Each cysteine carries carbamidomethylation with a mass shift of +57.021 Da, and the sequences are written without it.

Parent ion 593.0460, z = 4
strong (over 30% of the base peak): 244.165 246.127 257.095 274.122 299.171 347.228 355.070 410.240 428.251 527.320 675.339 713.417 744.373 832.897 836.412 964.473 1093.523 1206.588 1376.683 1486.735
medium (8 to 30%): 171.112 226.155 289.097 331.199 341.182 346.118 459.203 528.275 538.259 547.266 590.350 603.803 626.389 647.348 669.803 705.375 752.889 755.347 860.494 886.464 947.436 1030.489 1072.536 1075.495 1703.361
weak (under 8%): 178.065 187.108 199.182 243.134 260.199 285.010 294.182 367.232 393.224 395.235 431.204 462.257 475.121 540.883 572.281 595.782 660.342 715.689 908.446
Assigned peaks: 244.165: y2, 331.199: y3, 428.251: y4, 527.320: y5, 626.389: y6, 713.417: y7, 860.494: y8, 528.275: b4, 675.339: b5, 595.782: b9^2, 755.347: b12^2, 226.155: y2-H2O, 410.240: y4-H2O, 647.348: a5
Rank 1: IREEFPDRM(ox)M(ox)ATFSVVPSPK 99%
Monoisotopic mass: 2368.1555 Da
Precursor error: -0.3 ppm
Share of listed intensity explained: 30%
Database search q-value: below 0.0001
Order not shown by the fragments: I1-E4, P6-M9, M10-T12, P19-K20
Likely interfering peptide: LCQGLLEQMDKDSIK [z=3] - 260.199: y2, 274.122: b2, 347.228: y3, 459.203: b4, 462.257: y4, 590.350: y5, 705.375: y6, 964.473: y8, 1093.523: y9

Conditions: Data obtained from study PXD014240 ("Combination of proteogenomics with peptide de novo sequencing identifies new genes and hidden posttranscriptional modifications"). organism=Sordaria macrospora. Recorded for this sample: strain: R19027 (wild type); genotype: wild type; genome: PRJNA391581; material: mycelium; time: 7 days; medium: BMM liquid medium; method: trypsin digestion, pH 8. Proteolysis: trypsin.